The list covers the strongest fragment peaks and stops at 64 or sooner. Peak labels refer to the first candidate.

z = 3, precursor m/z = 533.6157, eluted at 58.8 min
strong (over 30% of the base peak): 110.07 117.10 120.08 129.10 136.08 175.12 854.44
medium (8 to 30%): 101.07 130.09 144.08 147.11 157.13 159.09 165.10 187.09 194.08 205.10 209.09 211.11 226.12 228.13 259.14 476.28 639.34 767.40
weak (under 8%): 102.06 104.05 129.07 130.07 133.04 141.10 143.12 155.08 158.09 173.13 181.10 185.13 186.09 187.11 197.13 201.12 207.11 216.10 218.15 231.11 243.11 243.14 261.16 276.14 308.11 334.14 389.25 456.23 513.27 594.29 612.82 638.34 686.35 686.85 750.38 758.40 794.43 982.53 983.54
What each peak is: y1 +R (175.12); y3 +LT (389.25); y4 +S (476.28); y5 +Y (639.34); y6 +Q (767.40); y7 +S (854.44); y8 +K (982.53); y11 2+ +GAN (612.82); y12 2+ +F (686.35); y13 2+ +Q (750.38); b2 +VQ (228.13); y1-NH3 (158.09); y2-NH3 (259.14); b2-NH3 (211.11); int GA (129.07); int SL-CO (173.13); int AN (186.09); int SL (201.12); int FG (205.10); int SQ (216.10); int GAN (243.11); int NK (243.14); int QF (276.14); Q immonium (101.07); F immonium (120.08); Y immonium (136.08); y12 2+ 13C (686.85)
Top candidate: VQFGANKSQYSLTR
Assignment confidence: firm
Elemental formula: C70H111N21O22; Precursor error: +2.5 ppm; Source protein: Ubiquitin-conjugating enzyme E2 Q1 (UBE2Q1, Q7Z7E8); Taxon: Homo sapiens; Observed mass: 1597.825 Da; Order taken from the database: G4-N6, L12-T13

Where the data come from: Derived from Homo sapiens. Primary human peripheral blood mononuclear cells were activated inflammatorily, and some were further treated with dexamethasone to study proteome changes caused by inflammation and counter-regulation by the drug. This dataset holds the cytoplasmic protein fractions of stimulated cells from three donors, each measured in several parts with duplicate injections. The sample: material: peripheral blood mononuclear cells; treatment: inflammatory stimulation; extract: cytoplasmic protein fraction; method: Q Exactive, shotgun LC-MS/MS. Digested with trypsin. Fragmented using HCD.